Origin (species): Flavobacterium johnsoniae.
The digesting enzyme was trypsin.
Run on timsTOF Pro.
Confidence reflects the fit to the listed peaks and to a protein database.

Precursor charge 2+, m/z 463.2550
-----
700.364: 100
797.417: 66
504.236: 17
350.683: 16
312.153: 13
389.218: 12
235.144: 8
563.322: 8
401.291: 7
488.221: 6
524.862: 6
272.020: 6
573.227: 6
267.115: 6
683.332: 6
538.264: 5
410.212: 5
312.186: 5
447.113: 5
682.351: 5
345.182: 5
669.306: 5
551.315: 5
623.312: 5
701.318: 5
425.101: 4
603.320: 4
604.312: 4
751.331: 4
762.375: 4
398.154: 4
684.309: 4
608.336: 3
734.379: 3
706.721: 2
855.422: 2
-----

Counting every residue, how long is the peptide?
9 residues long.

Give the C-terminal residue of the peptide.
That is lysine (K).

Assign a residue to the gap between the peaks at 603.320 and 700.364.
Gap: 97.044 | Match: proline (P) | Residue mass: 97.053

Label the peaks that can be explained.
y7 (700.36), y8 (797.42), y5 (504.24), y7(2+) (350.68), y4 (389.22), y7-17 (683.33), y7-18 (682.35), y6 (603.32), b8-17 (762.38), b6 (608.34)

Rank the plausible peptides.
KPPVDANGK (0.90)

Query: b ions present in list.
b6.

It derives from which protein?
Uncharacterized conserved protein (SAMN05444388_11022, A0A1M5SJA8), residues 83 to 91.

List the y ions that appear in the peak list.
y4, y5, y6, y7 and y8.

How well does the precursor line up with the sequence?
Error -8.0 ppm vs. calculated m/z 463.2587.